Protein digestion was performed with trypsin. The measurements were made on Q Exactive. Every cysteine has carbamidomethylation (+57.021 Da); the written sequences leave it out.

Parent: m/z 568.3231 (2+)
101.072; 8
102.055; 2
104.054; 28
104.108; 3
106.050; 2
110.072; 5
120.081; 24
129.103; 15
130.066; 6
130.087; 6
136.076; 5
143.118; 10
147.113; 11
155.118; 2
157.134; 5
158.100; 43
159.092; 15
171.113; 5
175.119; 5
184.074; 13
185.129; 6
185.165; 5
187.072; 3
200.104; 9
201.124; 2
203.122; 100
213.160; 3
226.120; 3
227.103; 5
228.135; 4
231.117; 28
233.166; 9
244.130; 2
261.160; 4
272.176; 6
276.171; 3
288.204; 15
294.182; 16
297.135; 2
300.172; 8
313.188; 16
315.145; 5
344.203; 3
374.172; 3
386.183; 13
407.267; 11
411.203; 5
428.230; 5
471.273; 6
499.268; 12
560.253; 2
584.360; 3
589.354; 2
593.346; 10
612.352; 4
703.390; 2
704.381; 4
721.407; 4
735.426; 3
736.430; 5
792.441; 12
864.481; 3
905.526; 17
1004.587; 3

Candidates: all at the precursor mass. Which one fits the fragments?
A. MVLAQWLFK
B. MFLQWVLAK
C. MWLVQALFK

The answer is A.

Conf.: very strong
Annotation:
- 101.072: imm. Q
- 104.054: imm. M
- 120.081: imm. F
- 129.103: y1-H2O
- 130.087: y1-NH3
- 147.113: y1
- 157.134: int LA-CO
- 159.092: imm. W
- 185.129: int LA
- 185.165: int VL-CO
- 200.104: int AQ
- 203.122: a2
- 213.160: int VL
- 231.117: b2
- 233.166: int LF-CO
- 261.160: int LF
- 272.176: int WL-CO
- 276.171: y2-H2O
- 294.182: y2
- 300.172: int WL
- 313.188: int LAQ
- 315.145: int QW
- 344.203: b3
- 386.183: int AQW
- 407.267: y3
- 428.230: int QWL
- 499.268: int LAQW
- 593.346: y4
- 704.381: y5-NH3
- 721.407: y5
- 792.441: y6
- 905.526: y7
- 1004.587: y8